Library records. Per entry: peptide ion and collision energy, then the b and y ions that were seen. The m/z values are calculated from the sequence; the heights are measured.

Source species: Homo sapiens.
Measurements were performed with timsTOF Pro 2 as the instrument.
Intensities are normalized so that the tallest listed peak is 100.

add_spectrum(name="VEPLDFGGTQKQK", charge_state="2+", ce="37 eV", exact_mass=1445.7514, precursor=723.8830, masses=np.array([275.171, 326.171, 403.266, 439.255, 554.282, 689.394, 701.350, 746.416, 893.484, 916.441, 1008.511, 1121.595, 1218.648, 1300.653]), heights=np.array([19.70, 73.00, 59.13, 85.40, 90.53, 66.41, 69.34, 100.00, 53.27, 16.78, 50.34, 43.07, 24.82, 27.00]), annotation=["y2", "b3", "y3", "b4", "b5", "y6", "b6", "y7", "y8", "b9", "y9", "y10", "y11", "b12"])

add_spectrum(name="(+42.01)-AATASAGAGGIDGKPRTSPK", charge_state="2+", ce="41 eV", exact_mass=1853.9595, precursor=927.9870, masses=np.array([572.267, 643.305, 685.399, 813.494, 870.516, 985.458, 1042.480, 1212.670, 1411.765, 1498.797]), heights=np.array([91.31, 91.31, 71.73, 100.00, 39.14, 56.54, 59.77, 69.58, 46.73, 14.14]), annotation=["b7", "b8", "y6", "y7", "y8", "b12", "b13", "y12", "y15", "y16"])

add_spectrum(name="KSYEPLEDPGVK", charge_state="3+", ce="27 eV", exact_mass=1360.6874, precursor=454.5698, masses=np.array([400.255, 427.735, 508.240, 515.282, 605.293, 644.325, 718.377, 757.409, 854.462]), heights=np.array([100.00, 61.47, 43.12, 42.21, 18.35, 37.16, 59.62, 44.51, 22.02]), annotation=["y4", "y8 2+", "b4", "y5", "b5", "y6", "b6", "y7", "y8"])

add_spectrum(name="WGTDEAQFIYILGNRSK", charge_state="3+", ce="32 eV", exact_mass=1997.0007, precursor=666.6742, masses=np.array([460.183, 561.310, 605.851, 660.262, 669.880, 674.394, 705.399, 769.920, 787.478, 788.321, 827.433, 877.957, 906.468, 926.455, 935.389, 950.542, 1048.473, 1063.626, 1210.694, 1211.537, 1338.753]), heights=np.array([19.49, 76.17, 49.10, 23.46, 82.67, 67.87, 86.62, 28.15, 30.69, 25.27, 59.57, 100.00, 54.49, 37.18, 18.41, 68.95, 15.53, 22.74, 33.20, 21.30, 24.18]), annotation=["b4", "y5", "y10 2+", "b6", "y11 2+", "y6", "y12 2+", "y13 2+", "y7", "b7", "y14 2+", "y15 2+", "y16 2+", "b16 2+", "b8", "y8", "b9", "y9", "y10", "b10", "y11"])